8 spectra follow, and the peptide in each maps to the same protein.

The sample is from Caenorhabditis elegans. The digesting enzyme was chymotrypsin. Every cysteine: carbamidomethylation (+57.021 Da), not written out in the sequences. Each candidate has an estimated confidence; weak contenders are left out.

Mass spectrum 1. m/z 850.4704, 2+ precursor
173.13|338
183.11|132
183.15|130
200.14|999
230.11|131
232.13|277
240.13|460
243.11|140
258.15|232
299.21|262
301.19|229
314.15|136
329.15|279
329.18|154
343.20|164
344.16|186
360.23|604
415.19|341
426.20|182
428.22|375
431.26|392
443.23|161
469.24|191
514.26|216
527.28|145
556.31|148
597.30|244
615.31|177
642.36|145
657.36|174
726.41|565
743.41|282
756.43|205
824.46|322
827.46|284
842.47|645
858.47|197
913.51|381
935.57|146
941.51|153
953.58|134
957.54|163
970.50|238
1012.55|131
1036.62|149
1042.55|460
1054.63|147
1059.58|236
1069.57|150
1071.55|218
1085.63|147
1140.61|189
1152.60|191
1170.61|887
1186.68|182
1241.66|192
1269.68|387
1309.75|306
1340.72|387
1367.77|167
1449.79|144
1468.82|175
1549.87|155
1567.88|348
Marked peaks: 232.13 (y(2) +VN), 360.23 (y(3) +K), 431.26 (y(4) +A), 858.47 (y(8)), 957.54 (y(9) +V), 1085.63 (y(10) +K), 1186.68 (y(11) +T), 258.15 (b(3) +VTG), 329.18 (b(4) +A), 443.23 (b(5) +N), 514.26 (b(6) +A), 615.31 (b(7) +T), 743.41 (b(8) +K), 842.47 (b(9) +V), 913.51 (b(10) +A), 1042.55 (b(11) +E), 1170.61 (b(12) +Q), 1269.68 (b(13) +V), 1340.72 (b(14) +A), 1468.82 (b(15) +K), 1567.88 (b(16) +V), 343.20 (y(3)-NH3), 183.11 (b(2)-H2O), 240.13 (b(3)-H2O), 426.20 (b(5)-NH3), 597.30 (b(7)-H2O), 824.46 (b(9)-H2O), 1152.60 (b(12)-H2O), 1549.87 (b(16)-H2O), 173.13 (a(2)), 301.19 (a(4)), 200.14 (AK internal), 230.11 (TGA internal), 243.11 (GAN internal), 299.21 (KVA internal), 314.15 (GANA internal), 329.15 (AEQ internal), 344.16 (TGAN internal), 428.22 (VAEQ internal)
Match: VTGANATKVAEQVAKVN
Probability: 99%

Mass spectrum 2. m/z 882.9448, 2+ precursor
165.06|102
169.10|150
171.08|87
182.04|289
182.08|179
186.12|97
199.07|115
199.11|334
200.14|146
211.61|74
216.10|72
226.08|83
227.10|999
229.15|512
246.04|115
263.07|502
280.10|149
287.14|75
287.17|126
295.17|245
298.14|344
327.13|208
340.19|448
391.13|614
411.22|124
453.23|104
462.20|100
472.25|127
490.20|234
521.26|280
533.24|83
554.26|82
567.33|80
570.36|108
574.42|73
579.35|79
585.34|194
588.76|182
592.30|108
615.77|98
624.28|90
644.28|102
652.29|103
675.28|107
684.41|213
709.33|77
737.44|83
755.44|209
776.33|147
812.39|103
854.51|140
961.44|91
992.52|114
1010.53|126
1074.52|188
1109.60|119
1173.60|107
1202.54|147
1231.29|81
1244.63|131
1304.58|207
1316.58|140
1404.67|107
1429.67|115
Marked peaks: 182.08 (y(1) +Y), 295.17 (y(2) +L), 521.26 (y(4) +PE), 592.30 (y(5) +A), 263.07 (b(2) +DM(ox)), 391.13 (b(3) +Q), 490.20 (b(4) +V), 675.28 (b(6) +GQ), 776.33 (b(7) +T), 961.44 (b(9) +GK), 1074.52 (b(10) +I), 1173.60 (b(11) +V), 1244.63 (b(12) +A), 199.07 (b(2)-CH4SO), 327.13 (b(3)-CH4SO), 1010.53 (b(10)-CH4SO), 1109.60 (b(11)-CH4SO), 462.20 (a(4)), 287.14 (GQT internal), 287.17 (TGK internal), 298.14 (APE internal), 340.19 (PEL internal), 411.22 (APEL internal)
Match: DM(ox)QVGQTGKIVAPELY
Probability: 99%

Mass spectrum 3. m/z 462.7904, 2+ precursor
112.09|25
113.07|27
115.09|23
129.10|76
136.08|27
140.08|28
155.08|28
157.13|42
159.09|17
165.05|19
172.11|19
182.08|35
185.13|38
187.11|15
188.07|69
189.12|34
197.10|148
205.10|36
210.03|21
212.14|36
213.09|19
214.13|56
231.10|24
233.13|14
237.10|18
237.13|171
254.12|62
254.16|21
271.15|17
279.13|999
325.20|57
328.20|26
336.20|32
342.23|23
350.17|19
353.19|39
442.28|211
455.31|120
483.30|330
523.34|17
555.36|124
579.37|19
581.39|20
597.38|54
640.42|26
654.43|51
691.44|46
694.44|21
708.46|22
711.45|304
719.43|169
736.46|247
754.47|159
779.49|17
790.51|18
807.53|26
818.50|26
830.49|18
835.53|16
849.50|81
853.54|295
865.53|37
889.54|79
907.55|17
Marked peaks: 189.12 (y(2) +VA), 442.28 (y(4) +PR), 555.36 (y(5) +I), 654.43 (y(6) +V), 711.45 (y(7) +G), 214.13 (b(2) +GR), 271.15 (b(3) +G), 483.30 (b(5) +VI), 736.46 (b(7) +PR), 835.53 (b(8) +V), 328.20 (y(3)-NH3), 197.10 (b(2)-NH3), 254.12 (b(3)-NH3), 353.19 (b(4)-NH3), 719.43 (b(7)-NH3), 818.50 (b(8)-NH3), 455.31 (a(5)), 708.46 (a(7)), 807.53 (a(8)), 112.09 (imm(R-NH3))
Match: GRGVIPRVA
Probability: 99%

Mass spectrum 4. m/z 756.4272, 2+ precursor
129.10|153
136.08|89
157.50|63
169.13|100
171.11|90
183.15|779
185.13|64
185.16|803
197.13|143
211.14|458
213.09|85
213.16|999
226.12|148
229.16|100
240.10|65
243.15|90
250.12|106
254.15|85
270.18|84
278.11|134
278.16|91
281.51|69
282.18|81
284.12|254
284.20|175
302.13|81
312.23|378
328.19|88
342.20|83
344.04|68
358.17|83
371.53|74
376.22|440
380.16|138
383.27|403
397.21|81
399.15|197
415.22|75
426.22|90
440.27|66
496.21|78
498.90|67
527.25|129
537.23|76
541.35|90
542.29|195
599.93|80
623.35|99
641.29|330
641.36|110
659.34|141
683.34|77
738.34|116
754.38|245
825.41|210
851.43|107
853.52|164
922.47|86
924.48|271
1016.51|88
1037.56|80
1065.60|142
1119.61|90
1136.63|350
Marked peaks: 376.22 (y(3) +PIF), 659.34 (y(6) +PDA), 1016.51 (y(9) +NKD), 213.16 (b(2) +VI), 312.23 (b(3) +V), 383.27 (b(4) +A), 853.52 (b(8)), 1065.60 (b(10) +PD), 1136.63 (b(11) +A), 1119.61 (b(11)-NH3), 185.16 (a(2)), 282.18 (API internal), 284.12 (PDA internal), 284.20 (IVA internal), 358.17 (NKD internal), 397.21 (DAPI internal), 399.15 (DPDA internal)
Match: VIVAINKDPDAPIF
Probability: 99%

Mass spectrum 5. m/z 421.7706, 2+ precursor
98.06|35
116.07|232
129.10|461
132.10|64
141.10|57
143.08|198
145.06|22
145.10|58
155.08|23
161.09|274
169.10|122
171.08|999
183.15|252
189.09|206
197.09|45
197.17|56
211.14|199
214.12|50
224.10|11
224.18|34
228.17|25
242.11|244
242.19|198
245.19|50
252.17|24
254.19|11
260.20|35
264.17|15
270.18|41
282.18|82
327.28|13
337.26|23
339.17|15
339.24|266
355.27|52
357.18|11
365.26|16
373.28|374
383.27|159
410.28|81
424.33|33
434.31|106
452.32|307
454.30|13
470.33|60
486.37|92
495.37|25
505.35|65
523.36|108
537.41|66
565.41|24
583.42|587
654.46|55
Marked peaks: 132.10 (y(1) +L), 245.19 (y(2) +L), 373.28 (y(3) +K), 486.37 (y(4) +I), 583.42 (y(5) +P), 654.46 (y(6) +A), 189.09 (b(2) +ST), 357.18 (b(4) +AP), 355.27 (y(3)-H2O), 171.08 (b(2)-H2O), 242.11 (b(3)-H2O), 339.17 (b(4)-H2O), 161.09 (a(2)), 141.10 (AP-CO internal), 169.10 (AP internal), 183.15 (PI-CO internal), 211.14 (PI internal), 242.19 (IK internal), 282.18 (API internal), 339.24 (PIK internal), 410.28 (APIK internal), 452.32 (PIKL internal)
Match: STAPIKLL
Probability: 99%

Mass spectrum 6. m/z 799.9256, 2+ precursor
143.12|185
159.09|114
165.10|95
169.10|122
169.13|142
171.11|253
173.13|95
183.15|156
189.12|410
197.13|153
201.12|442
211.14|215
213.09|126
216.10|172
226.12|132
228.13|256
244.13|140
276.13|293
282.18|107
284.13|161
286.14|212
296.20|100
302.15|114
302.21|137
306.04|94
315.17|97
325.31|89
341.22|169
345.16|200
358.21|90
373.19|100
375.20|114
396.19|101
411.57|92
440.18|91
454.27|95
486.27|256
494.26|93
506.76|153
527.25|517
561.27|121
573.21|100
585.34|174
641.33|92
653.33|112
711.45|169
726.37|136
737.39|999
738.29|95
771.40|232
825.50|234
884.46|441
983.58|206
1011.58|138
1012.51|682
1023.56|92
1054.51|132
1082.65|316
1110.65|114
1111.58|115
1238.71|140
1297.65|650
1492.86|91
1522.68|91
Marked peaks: 189.12 (y(2) +GL), 302.21 (y(3) +I), 244.13 (b(2) +KD), 527.25 (b(5) +PDA), 737.39 (b(7) +PI), 884.46 (b(8) +F), 1012.51 (b(9) +Q), 506.76 (b(9)++), 1111.58 (b(10) +V), 1297.65 (b(12) +AD), 171.11 (y(2)-H2O), 226.12 (b(2)-H2O), 282.18 (API internal), 284.13 (PDA internal), 286.14 (VAD internal), 358.21 (PIF internal), 375.20 (FQV internal), 486.27 (PIFQ internal), 494.26 (PDAPI internal), 585.34 (PIFQV internal), 641.33 (PDAPIF internal)
Match: KDPDAPIFQVADIGL
Probability: 99%

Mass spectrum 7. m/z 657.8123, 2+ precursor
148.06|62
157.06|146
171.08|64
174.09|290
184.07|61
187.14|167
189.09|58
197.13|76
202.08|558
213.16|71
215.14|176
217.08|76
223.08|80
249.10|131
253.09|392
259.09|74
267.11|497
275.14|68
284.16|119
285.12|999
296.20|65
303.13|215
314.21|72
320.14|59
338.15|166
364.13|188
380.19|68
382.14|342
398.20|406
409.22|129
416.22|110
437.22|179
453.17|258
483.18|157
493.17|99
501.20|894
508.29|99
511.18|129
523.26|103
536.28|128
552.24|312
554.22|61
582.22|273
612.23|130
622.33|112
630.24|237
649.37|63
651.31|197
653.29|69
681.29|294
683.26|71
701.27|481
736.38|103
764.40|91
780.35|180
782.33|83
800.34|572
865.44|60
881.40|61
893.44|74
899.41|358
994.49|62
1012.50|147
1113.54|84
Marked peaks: 501.20 (y(4)), 630.24 (y(5) +E), 701.27 (y(6) +A), 800.34 (y(7) +V), 899.41 (y(8) +V), 1012.50 (y(9) +L), 1113.54 (y(10) +T), 202.08 (b(2) +NS), 303.13 (b(3) +T), 416.22 (b(4) +L), 483.18 (y(4)-H2O), 612.23 (y(5)-H2O), 683.26 (y(6)-H2O), 782.33 (y(7)-H2O), 881.40 (y(8)-H2O), 994.49 (y(9)-H2O), 184.07 (b(2)-H2O), 285.12 (b(3)-H2O), 398.20 (b(4)-H2O), 174.09 (a(2)), 275.14 (a(3)), 171.08 (ST-H2O internal), 187.14 (TL-CO internal), 189.09 (ST internal), 197.13 (TL-H2O internal), 213.16 (LV internal), 215.14 (TL internal), 249.10 (EH-H2O internal), 253.09 (HD internal), 267.11 (EH internal), 296.20 (TLV-H2O internal), 314.21 (TLV internal), 320.14 (AEH-H2O internal), 338.15 (AEH internal), 364.13 (EHD-H2O internal), 382.14 (EHD internal), 437.22 (VAEH internal), 453.17 (AEHD internal), 511.18 (EHDE internal)
Match: NSTLVVAEHDET
Probability: 99%

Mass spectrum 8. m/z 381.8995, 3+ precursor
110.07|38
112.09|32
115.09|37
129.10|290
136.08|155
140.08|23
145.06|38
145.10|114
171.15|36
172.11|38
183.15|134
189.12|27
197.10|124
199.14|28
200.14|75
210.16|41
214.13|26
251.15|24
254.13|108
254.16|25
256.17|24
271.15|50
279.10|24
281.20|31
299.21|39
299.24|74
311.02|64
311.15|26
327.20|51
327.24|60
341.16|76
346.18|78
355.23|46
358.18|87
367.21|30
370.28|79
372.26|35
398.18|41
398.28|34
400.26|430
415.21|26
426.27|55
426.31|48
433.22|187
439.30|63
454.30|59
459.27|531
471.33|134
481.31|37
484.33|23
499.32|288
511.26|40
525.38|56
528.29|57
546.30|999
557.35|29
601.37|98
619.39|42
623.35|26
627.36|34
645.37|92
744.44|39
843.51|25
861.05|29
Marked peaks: 189.12 (y(2) +GL), 459.27 (y(5) +GGR), 546.30 (y(6) +S), 645.37 (y(7) +V), 744.44 (y(8) +V), 843.51 (y(9) +V), 400.26 (b(4)), 499.32 (b(5) +V), 528.29 (y(6)-H2O), 627.36 (y(7)-H2O), 481.31 (b(5)-H2O), 145.10 (a(2)), 372.26 (a(4)), 471.33 (a(5)), 145.06 (SG internal), 171.15 (VV-CO internal), 199.14 (VV internal), 200.14 (AK internal), 214.13 (GR internal), 271.15 (GGR internal), 299.21 (AKV internal), 327.24 (KVV internal), 358.18 (SGGR internal), 398.28 (AKVV internal), 426.31 (KVVV internal), 112.09 (imm(R-NH3))
Match: TAKVVVSGGRGL
Probability: 99%

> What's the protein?
Probable electron transfer flavoprotein subunit alpha, mitochondrial (F27D4.1, Q93615).

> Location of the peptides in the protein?
NSTLVVAEHDET (21-32), VTGANATKVAEQVAKVN (56-72), GRGVIPRVA (117-125), STAPIKLL (160-167), TAKVVVSGGRGL (215-226), DMQVGQTGKIVAPELY (261-276), VIVAINKDPDAPIF (296-309), KDPDAPIFQVADIGL (302-316).

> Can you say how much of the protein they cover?
95 of the 332 residues, or 29%.